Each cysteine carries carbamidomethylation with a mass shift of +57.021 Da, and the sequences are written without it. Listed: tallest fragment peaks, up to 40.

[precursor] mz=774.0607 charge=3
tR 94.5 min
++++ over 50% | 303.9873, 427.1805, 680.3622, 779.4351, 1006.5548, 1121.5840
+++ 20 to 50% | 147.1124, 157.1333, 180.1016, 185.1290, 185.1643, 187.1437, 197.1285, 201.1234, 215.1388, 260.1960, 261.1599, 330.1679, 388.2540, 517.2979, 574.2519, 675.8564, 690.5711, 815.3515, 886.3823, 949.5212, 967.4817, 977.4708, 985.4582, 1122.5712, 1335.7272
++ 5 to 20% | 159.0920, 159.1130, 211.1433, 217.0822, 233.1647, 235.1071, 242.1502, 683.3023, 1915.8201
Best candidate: AISNNEADAVTLDGGLVYEAGLK, probability 0.99
Elemental formula: C100H162N26O37
Monoisotopic mass: 2319.1594 Da
Precursor error: +0.4 ppm
Bonds covered: 14 of 22
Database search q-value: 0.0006
Protein match: Serotransferrin (TF, Q29443)
Protein positions: 69-91
Organism: Bos taurus
Stretches of unproven order: A1-I2, S3-D8, T11-L12, G15-L16
Ions assigned: y6 = 680.3622, y11 = 1121.5840, y7 = 779.4351, y10 = 1006.5548, y1 = 147.1124, internal TL = 215.1388, internal TL-CO = 187.1437, a2 = 157.1333, y9 = 949.5212, internal IS = 201.1234, y4 = 388.2540, y13 = 1335.7272, b9 = 886.3823, internal TL-H2O = 197.1285, y5 = 517.2979, b10 = 985.4582, b8 = 815.3515, internal TLD = 330.1679, b2 = 185.1290, y2 = 260.1960, b7-NH3 = 683.3023, y3++ = 159.1130, internal AGL = 242.1502

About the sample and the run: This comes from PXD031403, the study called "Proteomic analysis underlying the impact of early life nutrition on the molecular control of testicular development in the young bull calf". Derived from Bos taurus. The sample: material: testes parenchyma. The protein sample was treated with trypsin for digestion. Fragmentation: HCD; instrument: Q Exactive.